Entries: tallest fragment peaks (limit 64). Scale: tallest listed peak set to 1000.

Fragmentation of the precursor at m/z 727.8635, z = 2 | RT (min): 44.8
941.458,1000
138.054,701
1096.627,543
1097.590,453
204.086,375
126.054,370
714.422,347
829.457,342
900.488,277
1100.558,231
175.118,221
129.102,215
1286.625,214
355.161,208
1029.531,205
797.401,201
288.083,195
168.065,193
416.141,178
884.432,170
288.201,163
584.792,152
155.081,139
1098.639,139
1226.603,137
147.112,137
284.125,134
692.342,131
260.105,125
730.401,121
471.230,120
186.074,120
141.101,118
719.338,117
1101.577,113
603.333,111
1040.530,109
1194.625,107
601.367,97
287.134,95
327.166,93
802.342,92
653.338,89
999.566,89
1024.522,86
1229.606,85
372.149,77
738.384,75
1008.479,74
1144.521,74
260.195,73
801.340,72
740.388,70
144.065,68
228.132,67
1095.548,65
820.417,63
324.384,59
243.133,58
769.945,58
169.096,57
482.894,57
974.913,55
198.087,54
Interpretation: APGEAEADGAGLQLR, confident, 99%
PTMs: none
Chemical formula: C60H99N19O23
Monoisotopic mass: 1453.7161 Da
Protein: Monocarboxylate transporter 3 (SLC16A8, O95907)
Organism: Homo sapiens
Termini: one end was not made by the enzyme
Residues whose order the peaks leave open: G9-Q13
Fragment annotation: a2 (141.10) | b2 (169.10) | y1 (175.12) | int(PGE) (284.13) | y2 (288.20) | a4 (327.17) | b4 (355.16) | y14²⁺ (692.34) | y7 (714.42) | prec-NH3²⁺ (719.34) | y8 (829.46) | y9 (900.49) | y10 (1029.53) | y11 (1100.56) | y12 (1229.61) | y13 (1286.63)

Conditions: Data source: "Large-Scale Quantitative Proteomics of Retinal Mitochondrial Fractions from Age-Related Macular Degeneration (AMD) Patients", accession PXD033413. Sample organism: Homo sapiens. Experimental condition: material: retinal pigment epithelium, organelle-enriched fraction; clinical group: no AMD (Minnesota Grading System stage 1). The digest was prepared with trypsin. Analysis was carried out on Orbitrap Fusion Lumos.